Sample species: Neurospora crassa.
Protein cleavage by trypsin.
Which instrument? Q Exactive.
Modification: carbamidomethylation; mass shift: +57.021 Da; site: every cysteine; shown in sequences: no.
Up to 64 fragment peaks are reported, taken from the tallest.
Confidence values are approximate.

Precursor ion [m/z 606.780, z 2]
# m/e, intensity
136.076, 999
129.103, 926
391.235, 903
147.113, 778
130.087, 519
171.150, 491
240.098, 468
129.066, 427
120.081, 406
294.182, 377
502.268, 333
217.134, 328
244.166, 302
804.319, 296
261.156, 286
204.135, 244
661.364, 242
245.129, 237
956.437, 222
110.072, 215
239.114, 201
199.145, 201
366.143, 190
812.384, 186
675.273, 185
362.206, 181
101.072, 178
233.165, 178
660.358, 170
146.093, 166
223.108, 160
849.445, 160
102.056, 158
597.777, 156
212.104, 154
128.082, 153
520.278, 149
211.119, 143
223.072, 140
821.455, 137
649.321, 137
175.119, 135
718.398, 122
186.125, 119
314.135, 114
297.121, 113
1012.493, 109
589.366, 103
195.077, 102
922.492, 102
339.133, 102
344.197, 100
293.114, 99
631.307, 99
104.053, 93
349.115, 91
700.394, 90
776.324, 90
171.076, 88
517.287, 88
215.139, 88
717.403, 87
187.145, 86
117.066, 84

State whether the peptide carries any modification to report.
None to report.

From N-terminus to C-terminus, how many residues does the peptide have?
Length: 10 residues.

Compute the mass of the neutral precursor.
The m/z less the proton mass (1.00728), all multiplied by 2, is 1211.545 Da.

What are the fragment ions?
101.072 -> a1, 102.056 -> imm E, 120.081 -> imm F, 129.103 -> y1-H2O, 130.087 -> y1-NH3, 136.076 -> imm Y, 147.113 -> y1, 217.134 -> internal PF-CO, 239.114 -> b2-H2O, 240.098 -> b2-NH3, 245.129 -> internal PF, 293.114 -> internal YE, 294.182 -> y2, 297.121 -> b3-NH3, 391.235 -> y3, 502.268 -> y4-H2O, 520.278 -> y4, 597.777 -> p-H2O 2+, 631.307 -> y5-H2O, 649.321 -> y5, 675.273 -> b6-H2O, 804.319 -> b7-H2O, 812.384 -> y6, 956.437 -> y8

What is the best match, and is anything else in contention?
QQGSYEEPFK [0.99]

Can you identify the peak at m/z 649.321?
m/z 649.321 is assigned as y5, that is, the last 5 residues (EEPFK), charge 1+.